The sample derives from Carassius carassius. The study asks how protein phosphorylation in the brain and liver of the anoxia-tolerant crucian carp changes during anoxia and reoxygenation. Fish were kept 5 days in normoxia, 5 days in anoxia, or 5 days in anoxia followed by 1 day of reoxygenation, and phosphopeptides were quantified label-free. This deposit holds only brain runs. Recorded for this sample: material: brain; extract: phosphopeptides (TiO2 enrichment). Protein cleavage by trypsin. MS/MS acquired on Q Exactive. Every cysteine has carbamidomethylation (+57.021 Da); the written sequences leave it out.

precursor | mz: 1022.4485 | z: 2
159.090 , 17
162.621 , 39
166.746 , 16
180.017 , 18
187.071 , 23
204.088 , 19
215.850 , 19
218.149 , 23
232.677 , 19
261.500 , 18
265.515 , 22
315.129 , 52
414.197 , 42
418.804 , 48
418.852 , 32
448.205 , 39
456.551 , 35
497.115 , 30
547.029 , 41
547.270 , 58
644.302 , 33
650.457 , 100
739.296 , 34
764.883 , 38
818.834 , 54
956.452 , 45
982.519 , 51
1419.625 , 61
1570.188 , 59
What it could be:
#1 GEQVLNFS[+79.9663]DAEQVVDDAK (90%)
Mods: phosphorylation on S8
Calculated mass: 2042.8834 Da
Precursor mass error: -0.5 ppm
Intensity explained: 27%
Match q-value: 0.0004
Neutral mass: 2042.882 Da
Stretches of unproven order: G1-E2, L5-V13, A17-K18
Ion assignments:
159.090 , 17 ?
162.621 , 39 ?
166.746 , 16 ?
180.017 , 18 ?
187.071 , 23 b_2
204.088 , 19 ?
215.850 , 19 ?
218.149 , 23 y_2
232.677 , 19 ?
261.500 , 18 ?
265.515 , 22 ?
315.129 , 52 b_3
414.197 , 42 b_4
418.804 , 48 ?
418.852 , 32 ?
448.205 , 39 y_4
456.551 , 35 ?
497.115 , 30 ?
547.029 , 41 ?
547.270 , 58 y_5
644.302 , 33 ?
650.457 , 100 ?
739.296 , 34 ?
764.883 , 38 ?
818.834 , 54 ?
956.452 , 45 ?
982.519 , 51 ?
1419.625 , 61 y_13-H3PO4
1570.188 , 59 ?